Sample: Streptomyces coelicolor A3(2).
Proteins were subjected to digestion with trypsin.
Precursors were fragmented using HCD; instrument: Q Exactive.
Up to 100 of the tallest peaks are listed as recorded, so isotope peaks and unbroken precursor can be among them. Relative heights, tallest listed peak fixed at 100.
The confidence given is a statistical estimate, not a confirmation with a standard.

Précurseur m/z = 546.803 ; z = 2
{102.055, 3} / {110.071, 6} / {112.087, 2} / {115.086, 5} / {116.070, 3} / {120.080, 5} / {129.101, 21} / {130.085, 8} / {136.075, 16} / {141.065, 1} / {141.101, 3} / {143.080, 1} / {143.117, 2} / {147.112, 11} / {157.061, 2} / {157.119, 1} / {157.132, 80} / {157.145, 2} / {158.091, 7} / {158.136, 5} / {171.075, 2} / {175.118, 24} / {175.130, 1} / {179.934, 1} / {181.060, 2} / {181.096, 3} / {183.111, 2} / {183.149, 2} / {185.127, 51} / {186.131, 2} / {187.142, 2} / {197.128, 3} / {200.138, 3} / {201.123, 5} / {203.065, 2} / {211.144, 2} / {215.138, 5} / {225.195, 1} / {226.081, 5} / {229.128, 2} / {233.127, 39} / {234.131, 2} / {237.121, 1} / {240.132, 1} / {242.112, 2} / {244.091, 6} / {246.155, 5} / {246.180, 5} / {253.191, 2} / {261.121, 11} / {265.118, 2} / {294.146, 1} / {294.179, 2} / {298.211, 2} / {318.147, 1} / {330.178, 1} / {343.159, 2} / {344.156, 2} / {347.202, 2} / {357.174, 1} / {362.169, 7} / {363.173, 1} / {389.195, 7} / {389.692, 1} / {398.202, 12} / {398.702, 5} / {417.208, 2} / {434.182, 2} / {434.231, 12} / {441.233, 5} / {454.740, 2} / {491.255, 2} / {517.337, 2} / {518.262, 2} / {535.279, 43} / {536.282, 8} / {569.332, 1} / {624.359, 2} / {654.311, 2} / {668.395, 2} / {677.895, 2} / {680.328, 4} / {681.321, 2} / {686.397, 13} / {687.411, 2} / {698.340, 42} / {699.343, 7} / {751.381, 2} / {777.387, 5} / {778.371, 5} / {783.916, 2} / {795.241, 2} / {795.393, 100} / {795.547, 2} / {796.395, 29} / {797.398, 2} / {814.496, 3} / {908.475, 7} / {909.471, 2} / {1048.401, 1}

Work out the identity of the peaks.
175.118,y1
246.155,y2
347.202,y3
434.231,y4
535.279,y5
698.340,y6
795.393,y7
398.202,y7++
908.475,y8
454.740,y8++
185.127,b2
298.211,b3
158.091,y1-NH3
229.128,y2-NH3
330.178,y3-NH3
417.208,y4-NH3
680.328,y6-H2O
681.321,y6-NH3
777.387,y7-H2O
778.371,y7-NH3
389.195,y7-H2O++
157.132,a2
183.149,internal LP-CO
211.144,internal LP
233.127,internal PY-CO
237.121,internal YT-CO
261.121,internal PY
265.118,internal YT
344.156,internal PYT-H2O
362.169,internal PYT
112.087,immonium R-NH3
136.075,immonium Y
158.136,a2 iso1
186.131,b2 iso1
234.131,internal PY-CO iso1
363.173,internal PYT iso1
398.702,y7++ iso1
536.282,y5 iso1
699.343,y6 iso1
796.395,y7 iso1
797.398,y7 iso2
909.471,y8 iso1

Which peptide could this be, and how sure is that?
{"ALLPYTSTAR": "99%"}